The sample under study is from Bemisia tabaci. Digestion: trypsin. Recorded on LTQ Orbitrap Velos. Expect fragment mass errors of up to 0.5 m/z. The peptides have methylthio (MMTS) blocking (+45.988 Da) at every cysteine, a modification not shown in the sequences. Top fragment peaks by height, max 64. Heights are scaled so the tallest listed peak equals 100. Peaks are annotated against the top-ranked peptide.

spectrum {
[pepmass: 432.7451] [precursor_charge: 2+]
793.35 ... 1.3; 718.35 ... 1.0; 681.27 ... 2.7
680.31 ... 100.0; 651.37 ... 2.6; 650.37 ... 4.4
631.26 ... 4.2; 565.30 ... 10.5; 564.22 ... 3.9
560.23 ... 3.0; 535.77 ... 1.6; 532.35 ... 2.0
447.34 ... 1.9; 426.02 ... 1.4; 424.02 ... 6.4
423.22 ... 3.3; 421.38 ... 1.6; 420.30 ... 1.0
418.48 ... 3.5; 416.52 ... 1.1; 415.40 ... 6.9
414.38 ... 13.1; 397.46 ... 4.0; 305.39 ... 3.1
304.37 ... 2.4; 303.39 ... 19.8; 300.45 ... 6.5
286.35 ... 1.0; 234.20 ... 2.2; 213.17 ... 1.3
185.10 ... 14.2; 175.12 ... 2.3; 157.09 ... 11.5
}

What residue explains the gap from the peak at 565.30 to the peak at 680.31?
The gap comes to 115.01. The residue that fits is aspartate (D), residue mass 115.03.

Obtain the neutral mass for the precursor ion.
Subtract 1.00728 from the m/z and multiply the result by 2: 863.476 Da.

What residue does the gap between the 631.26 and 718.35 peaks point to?
The observed gap, 87.09, agrees with the residue mass of serine (S), 87.03.

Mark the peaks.
680.31 y(6); 185.10 b(2); 157.09 a(2); 565.30 y(5); 631.26 b(6); 560.23 b(5); 681.27 y(6) 13C; 234.20 y(2); 718.35 b(7)

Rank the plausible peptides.
AIDIFASK [confident]

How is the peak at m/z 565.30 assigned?
m/z 565.30 is labelled y(5), which refers to the last 5 residues (IFASK), charge 1+.